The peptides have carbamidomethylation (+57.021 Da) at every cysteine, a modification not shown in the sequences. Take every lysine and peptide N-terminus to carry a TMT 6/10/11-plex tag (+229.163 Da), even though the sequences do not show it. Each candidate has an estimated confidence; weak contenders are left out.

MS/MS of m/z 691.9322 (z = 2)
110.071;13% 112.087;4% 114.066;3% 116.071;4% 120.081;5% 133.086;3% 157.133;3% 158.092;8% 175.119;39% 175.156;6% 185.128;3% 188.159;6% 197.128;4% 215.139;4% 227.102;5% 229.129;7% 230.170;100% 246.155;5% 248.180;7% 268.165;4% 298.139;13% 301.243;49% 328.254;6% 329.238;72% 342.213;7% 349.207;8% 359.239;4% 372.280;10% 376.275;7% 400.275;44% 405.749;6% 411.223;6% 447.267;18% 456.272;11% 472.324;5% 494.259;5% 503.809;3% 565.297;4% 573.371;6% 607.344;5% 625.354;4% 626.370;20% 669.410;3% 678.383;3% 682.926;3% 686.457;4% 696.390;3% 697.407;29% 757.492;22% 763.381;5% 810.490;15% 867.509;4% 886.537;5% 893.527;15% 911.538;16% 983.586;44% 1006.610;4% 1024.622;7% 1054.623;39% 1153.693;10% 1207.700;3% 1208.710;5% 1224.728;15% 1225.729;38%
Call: VAPEALTLLAR [very strong, 99%]
Modified residues: only the fixed ones; Formula: C60[13C]4H112N15[15N]O17; Calculated monoisotopic mass: 1381.8496 Da; Share of listed intensity explained: 75%; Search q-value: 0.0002
Fragment matches: 112.09 is immonium R-NH3, 157.13 is internal-AL-CO, 158.09 is y1-NH3, 175.12 is y1, 185.13 is internal-AL, 197.13 is internal-LT-H2O, 215.14 is internal-LT, 227.10 is internal-PE, 229.13 is y2-NH3, 230.17 is intact tag, 246.16 is y2, 298.14 is internal-APE, 301.24 is a1, 329.24 is b1, 342.21 is y3-NH3, 359.24 is y3, 372.28 is a2, 400.28 is b2, 411.22 is internal-PEAL, 472.32 is y4, 573.37 is y5, 625.35 is internal-PEALTL, 626.37 is b4, 669.41 is a5, 682.93 is parent-H2O++, 686.46 is y6, 697.41 is b5, 757.49 is y7, 810.49 is b6, 886.54 is y8, 893.53 is b7-H2O, 911.54 is b7, 983.59 is y9, 1006.61 is b8-H2O, 1024.62 is b8, 1054.62 is y10

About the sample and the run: Proteins were subjected to digestion with trypsin.